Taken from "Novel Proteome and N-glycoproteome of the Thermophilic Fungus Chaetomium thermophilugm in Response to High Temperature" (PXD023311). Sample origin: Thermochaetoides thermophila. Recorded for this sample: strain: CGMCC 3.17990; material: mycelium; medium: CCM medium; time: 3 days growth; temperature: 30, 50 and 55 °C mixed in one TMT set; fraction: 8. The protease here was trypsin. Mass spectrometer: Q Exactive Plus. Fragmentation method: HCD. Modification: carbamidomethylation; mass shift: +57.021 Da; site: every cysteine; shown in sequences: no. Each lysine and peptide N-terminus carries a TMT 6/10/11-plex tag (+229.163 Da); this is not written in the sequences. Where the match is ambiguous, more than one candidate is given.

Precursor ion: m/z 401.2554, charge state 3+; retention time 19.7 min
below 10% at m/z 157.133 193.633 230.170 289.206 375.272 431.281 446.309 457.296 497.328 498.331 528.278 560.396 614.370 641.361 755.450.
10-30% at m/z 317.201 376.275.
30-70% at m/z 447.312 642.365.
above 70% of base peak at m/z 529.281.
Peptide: SPDLLAK, probability 99%
Monoisotopic mass: 1200.7484 Da; Error: -3.3 ppm; Intensity explained: 92%; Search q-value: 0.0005; Neutral mass: 1200.744 Da
Peak labels: {"intact tag": 230.170, "a1": 289.206, "b1": 317.201, "y1": 376.275, "y2": 447.312, "b3": 529.281, "y3": 560.396, "a4": 614.370, "b4": 642.365, "b5": 755.450}